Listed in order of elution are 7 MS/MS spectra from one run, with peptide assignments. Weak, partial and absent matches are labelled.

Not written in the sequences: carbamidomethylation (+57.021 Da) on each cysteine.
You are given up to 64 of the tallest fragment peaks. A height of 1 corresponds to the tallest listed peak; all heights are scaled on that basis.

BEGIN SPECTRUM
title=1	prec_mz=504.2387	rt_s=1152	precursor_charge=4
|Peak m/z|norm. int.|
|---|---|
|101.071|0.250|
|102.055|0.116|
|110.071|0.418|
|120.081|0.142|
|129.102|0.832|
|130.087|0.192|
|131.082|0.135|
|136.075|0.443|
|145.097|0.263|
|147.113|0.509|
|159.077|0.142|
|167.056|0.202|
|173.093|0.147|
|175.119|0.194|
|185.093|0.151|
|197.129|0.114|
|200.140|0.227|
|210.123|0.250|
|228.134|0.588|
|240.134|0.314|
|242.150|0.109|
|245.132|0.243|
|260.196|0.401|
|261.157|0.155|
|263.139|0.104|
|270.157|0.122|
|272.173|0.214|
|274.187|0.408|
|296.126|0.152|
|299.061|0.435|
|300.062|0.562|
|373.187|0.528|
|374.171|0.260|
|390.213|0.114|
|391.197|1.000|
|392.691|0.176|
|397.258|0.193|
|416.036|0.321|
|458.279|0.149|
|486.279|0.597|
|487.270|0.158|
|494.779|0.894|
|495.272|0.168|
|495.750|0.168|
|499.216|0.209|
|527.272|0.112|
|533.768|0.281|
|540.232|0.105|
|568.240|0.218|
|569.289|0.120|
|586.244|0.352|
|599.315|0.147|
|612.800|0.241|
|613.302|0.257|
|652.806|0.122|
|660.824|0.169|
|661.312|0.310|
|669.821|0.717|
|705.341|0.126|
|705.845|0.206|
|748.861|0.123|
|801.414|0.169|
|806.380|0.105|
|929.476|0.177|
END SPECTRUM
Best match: QTTADSANSAHQTTSDHLK as its M+1 isotope (99%)
Explained intensity: 38%
Taxon: Marchantia polymorpha
Order taken from the database: Q1-A4, S15-D16
Fragment matches: 101.07 [a1]; 110.07 [immonium H]; 129.10 [y1-H2O]; 130.09 [y1-NH3]; 147.11 [y1]; 260.20 [y2]; 392.69 [y7-NH3++]; 397.26 [y3]; 499.22 [b5-H2O]; 533.77 [y9++]; 569.29 [y10++]; 586.24 [b6-H2O]; 599.32 [y5]; 612.80 [y11++]; 613.30 [y11++ M+1]; 660.82 [y12-H2O++]; 661.31 [y12-NH3++]; 669.82 [y12++]; 705.34 [y13++]; 705.85 [y13++ M+1]; 748.86 [y14++]; 801.41 [y7]; 806.38 [y15++]; 929.48 [y8]

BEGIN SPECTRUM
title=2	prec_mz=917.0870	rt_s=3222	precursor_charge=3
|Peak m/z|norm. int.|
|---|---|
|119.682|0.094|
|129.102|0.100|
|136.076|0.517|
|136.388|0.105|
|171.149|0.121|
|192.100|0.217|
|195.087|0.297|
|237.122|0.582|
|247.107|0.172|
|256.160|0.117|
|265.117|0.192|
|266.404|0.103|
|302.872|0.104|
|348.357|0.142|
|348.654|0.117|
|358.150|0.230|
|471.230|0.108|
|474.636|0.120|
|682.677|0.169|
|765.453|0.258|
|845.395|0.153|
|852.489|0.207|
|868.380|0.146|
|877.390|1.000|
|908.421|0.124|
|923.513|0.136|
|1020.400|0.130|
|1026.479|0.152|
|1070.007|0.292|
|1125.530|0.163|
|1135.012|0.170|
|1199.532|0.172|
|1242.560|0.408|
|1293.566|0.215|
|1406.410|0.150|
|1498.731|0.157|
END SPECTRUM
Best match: YTSEESSSELHEEESTASPSHAILK as its M+1 isotope (90%)
Explained intensity: 44%
Taxon: Marchantia polymorpha
Order taken from the database: Y1-T2, S3-E5, S7-H11, E12-T16, P19-K25
Fragment matches: 129.10 [y1-H2O]; 136.08 [immonium Y]; 237.12 [a2]; 247.11 [b2-H2O]; 265.12 [b2]; 765.45 [y7]; 852.49 [y8]; 923.51 [y9]; 1026.48 [y19++]; 1070.01 [y20++]; 1125.53 [y21-H2O++]; 1242.56 [y23++]; 1498.73 [y14]

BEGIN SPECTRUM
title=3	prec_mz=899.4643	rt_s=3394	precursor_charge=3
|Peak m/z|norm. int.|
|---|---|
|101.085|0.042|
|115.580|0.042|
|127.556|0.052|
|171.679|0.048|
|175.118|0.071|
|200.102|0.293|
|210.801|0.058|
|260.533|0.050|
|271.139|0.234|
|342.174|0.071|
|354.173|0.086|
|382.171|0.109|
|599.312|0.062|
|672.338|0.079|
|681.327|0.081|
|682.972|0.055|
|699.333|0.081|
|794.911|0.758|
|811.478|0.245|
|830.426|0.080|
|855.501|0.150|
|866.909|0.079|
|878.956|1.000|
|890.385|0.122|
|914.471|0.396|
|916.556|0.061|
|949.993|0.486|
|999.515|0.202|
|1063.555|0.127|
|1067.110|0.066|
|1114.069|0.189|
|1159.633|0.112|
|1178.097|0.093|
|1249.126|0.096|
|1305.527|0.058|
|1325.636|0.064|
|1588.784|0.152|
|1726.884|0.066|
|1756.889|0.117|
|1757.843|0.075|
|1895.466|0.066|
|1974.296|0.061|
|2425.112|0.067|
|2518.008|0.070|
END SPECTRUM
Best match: AQAAGATQVAAPAPGSTSPNHPGAAAGLVR (90%)
Explained intensity: 76%
Taxon: Marchantia polymorpha
Order taken from the database: A1-Q2, G5-A6, P14-S18, P19-H21, P22-V29
Fragment matches: 175.12 [y1]; 200.10 [b2]; 271.14 [b3]; 342.17 [b4]; 382.17 [b5-NH3]; 681.33 [b8-H2O]; 699.33 [b8]; 794.91 [y17++]; 811.48 [y9]; 830.43 [y18++]; 878.96 [y19++]; 914.47 [y20++]; 949.99 [y21++]; 999.52 [y22++]; 1063.56 [y23++]; 1114.07 [y24++]; 1159.63 [y12]; 1178.10 [y26++]; 1249.13 [y28++]; 1588.78 [y17]; 1756.89 [y19]

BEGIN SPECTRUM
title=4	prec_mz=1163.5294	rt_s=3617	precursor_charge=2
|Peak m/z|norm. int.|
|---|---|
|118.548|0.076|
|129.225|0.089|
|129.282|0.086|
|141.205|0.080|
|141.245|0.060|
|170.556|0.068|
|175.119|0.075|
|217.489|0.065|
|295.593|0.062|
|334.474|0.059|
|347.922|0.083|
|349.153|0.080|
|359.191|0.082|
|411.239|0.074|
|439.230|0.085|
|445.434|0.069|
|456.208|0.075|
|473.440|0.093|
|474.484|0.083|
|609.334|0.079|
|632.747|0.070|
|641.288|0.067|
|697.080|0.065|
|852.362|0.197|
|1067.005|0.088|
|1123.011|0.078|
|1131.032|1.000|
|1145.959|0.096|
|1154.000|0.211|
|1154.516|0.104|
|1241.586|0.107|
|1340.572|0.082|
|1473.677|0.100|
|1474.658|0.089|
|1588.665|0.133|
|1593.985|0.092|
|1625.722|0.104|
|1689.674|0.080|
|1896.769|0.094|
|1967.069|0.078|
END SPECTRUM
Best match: KTENYTDTMQQAM(+15.99)GTGLTYR as its M+1 isotope (90%)
Explained intensity: 45%
Order taken from the database: K1-E3, N4-D7, T8-M9, A12-T15, G16-L17, T18-Y19
Fragment matches: 175.12 [y1]; 359.19 [b3]; 439.23 [y3]; 456.21 [b4-NH3]; 609.33 [y5]; 852.36 [b7]; 1131.03 [p-CH4SO++]; 1154.52 [p-NH3++]; 1241.59 [y11]; 1340.57 [b11]; 1473.68 [y13]

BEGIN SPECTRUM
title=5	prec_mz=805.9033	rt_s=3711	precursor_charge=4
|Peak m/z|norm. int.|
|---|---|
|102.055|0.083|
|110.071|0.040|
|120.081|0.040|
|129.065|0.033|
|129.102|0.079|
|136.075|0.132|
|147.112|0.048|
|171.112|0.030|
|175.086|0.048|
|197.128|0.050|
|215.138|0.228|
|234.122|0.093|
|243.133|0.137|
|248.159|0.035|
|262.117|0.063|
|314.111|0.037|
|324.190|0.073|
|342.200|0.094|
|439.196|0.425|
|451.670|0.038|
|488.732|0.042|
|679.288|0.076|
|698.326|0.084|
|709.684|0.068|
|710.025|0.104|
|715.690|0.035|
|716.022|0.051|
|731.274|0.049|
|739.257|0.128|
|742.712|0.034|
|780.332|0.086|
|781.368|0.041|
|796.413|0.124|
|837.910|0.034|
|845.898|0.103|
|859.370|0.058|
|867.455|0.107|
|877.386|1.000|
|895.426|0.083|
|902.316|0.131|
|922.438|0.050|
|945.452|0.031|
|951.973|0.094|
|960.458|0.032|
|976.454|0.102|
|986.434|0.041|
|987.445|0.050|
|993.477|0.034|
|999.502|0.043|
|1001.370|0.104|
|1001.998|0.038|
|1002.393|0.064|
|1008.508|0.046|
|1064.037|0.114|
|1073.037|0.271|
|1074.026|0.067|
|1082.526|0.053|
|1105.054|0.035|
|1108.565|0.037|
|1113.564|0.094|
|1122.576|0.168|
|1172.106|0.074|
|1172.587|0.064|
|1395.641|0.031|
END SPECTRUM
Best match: EIVLPAHEKDTVKEPEAEEVVPTSSNEDK as its M+1 isotope (90%)
Explained intensity: 60%
Taxon: Marchantia polymorpha
Order taken from the database: E1-I2, P5-E18, S24-D28
Fragment matches: 102.06 [a1]; 110.07 [immonium H]; 129.10 [y1-H2O]; 147.11 [y1]; 197.13 [VP internal]; 215.14 [a2]; 243.13 [b2]; 324.19 [b3-H2O]; 342.20 [b3]; 439.20 [y8++]; 488.73 [y9++]; 679.29 [y6]; 715.69 [b19+++]; 716.02 [b19+++ M+1]; 780.33 [y7]; 859.37 [y8-H2O]; 877.39 [y8]; 922.44 [y25+++]; 976.45 [y9]; 999.50 [b18-H2O++]; 1008.51 [b18++]; 1064.04 [b19-H2O++]; 1073.04 [b19++]; 1113.56 [b20-H2O++]; 1122.58 [b20++]; 1172.11 [b21++]

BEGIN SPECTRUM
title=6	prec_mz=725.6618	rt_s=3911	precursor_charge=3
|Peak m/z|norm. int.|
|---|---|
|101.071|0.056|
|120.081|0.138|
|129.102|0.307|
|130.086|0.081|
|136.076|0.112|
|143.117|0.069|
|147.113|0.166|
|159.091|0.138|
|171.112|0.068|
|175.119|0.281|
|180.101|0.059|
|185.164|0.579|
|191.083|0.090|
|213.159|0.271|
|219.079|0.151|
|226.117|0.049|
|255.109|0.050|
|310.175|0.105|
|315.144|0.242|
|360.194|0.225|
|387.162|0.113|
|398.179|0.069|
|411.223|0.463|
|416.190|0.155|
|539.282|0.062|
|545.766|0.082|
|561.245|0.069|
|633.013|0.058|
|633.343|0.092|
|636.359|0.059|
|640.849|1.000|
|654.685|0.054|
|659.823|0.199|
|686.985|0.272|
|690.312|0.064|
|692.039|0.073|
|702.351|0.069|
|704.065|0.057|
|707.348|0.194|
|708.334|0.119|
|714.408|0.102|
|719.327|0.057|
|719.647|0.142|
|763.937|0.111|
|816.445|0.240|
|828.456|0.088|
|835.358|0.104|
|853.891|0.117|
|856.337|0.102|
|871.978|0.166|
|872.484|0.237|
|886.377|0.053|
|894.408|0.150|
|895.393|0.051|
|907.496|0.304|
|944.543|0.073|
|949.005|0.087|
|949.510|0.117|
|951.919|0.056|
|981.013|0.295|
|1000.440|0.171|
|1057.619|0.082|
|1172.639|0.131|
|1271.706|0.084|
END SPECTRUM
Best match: DRDPEQDIDRESWELDR as its M+1 isotope (80%)
Fragment matches: 101.07 [immonium Q]; 159.09 [immonium W]; 175.12 [y1]; 255.11 [b2-NH3]; 387.16 [b3]; 545.77 [y8++]; 659.82 [y10++]; 686.99 [y16+++]; 708.33 [y11-H2O++]; 719.33 [p-H2O+++]; 719.65 [p-NH3+++]; 856.34 [b7]; 886.38 [b14++]; 894.41 [y14++]; 951.92 [y15++]; 1000.44 [b16++]

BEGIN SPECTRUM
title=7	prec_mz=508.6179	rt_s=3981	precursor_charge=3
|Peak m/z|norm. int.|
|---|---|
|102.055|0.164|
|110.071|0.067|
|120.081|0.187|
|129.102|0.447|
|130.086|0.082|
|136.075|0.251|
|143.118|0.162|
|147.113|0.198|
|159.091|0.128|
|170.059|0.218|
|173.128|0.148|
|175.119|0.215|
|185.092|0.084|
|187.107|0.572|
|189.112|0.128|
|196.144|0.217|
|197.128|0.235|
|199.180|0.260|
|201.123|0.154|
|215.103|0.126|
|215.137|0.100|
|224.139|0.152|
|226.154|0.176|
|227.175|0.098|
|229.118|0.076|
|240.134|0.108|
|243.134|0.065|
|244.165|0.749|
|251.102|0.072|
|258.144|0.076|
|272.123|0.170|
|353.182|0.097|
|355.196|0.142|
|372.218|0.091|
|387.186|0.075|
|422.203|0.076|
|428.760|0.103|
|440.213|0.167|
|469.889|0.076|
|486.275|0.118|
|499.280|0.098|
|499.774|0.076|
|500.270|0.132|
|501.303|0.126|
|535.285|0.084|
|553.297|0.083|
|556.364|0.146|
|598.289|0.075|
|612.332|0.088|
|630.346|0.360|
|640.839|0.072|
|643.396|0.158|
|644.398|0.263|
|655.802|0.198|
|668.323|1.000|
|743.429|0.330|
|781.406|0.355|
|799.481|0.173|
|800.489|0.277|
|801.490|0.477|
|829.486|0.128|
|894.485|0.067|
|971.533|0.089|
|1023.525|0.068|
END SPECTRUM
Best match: QLES(-18.01)IDIIEKEPK (50%); or QLE(-18.01)SIDIIEKEPK (35%)
The fragments leave the site open.
Fragment matches for the leading candidate: 102.06 [immonium E]; 129.10 [y1-H2O]; 130.09 [y1-NH3]; 147.11 [y1]; 187.11 [y3++]; 199.18 [II-CO internal]; 201.12 [ID-CO internal]; 215.14 [LE-CO internal]; 224.14 [b2-H2O]; 226.15 [y2-H2O]; 227.18 [II internal]; 229.12 [ID internal]; 240.13 [EK-H2O internal]; 243.13 [LE internal]; 244.17 [y2]; 258.14 [EK internal]; 353.18 [b3-H2O]; 355.20 [y3-H2O]; 372.22 [y6++]; 387.19 [EKE internal]; 422.20 [b4-H2O]; 428.76 [y7++]; 440.21 [b4]; 486.28 [y8++]; 500.27 [IEKE internal]; 501.30 [y4]; 535.29 [b5-H2O]; 553.30 [b5]; 612.33 [y5-H2O]; 630.35 [y5]; 640.84 [b11++]; 668.32 [b6]; 743.43 [y6]; 781.41 [b7]; 894.49 [b8]; 971.53 [y8]; 1023.53 [b9]

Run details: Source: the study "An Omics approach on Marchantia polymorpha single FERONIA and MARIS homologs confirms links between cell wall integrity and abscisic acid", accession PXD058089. Species of origin: Marchantia polymorpha. Experimental condition: run type: fraction series; material: thallus with rhizoids; pooled conditions: Tak-1, Tak-2, Mpfer-1, Mpmri-1; extract: strong cation exchange fractionation; fraction: SCX fraction 7. Digestion of the proteins employed trypsin. Mass spectrometer Q Exactive Plus, fragmentation HCD.